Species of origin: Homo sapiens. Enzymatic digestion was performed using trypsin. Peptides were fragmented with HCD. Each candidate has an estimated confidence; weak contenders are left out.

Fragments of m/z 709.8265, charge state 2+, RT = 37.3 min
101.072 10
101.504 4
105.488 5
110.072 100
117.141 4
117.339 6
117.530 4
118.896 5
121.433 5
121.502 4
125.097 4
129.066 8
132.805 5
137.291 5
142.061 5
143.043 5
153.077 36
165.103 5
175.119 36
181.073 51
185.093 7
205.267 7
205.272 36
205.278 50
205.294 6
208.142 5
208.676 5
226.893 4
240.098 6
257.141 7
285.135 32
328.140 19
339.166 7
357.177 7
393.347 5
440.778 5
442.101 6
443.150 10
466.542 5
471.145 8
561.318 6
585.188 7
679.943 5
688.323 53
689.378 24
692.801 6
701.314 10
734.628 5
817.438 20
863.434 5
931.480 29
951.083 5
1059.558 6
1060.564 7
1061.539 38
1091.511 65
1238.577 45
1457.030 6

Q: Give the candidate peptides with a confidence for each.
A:
#1 [+43.0058]-HFC[+57.0215]NQQC[+57.0215]LLR [high]

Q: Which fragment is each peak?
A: 101.072 -> immonium Q, 110.072 -> immonium H, 153.077 -> a1, 175.119 -> y1, 181.073 -> b1, 328.140 -> b2, 561.318 -> y4, 585.188 -> b4-NH3, 689.378 -> y5, 701.314 -> prec-NH3^2, 817.438 -> y6, 931.480 -> y7, 1091.511 -> y8, 1238.577 -> y9

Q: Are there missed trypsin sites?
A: None present.

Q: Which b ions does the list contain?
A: b1 and b2.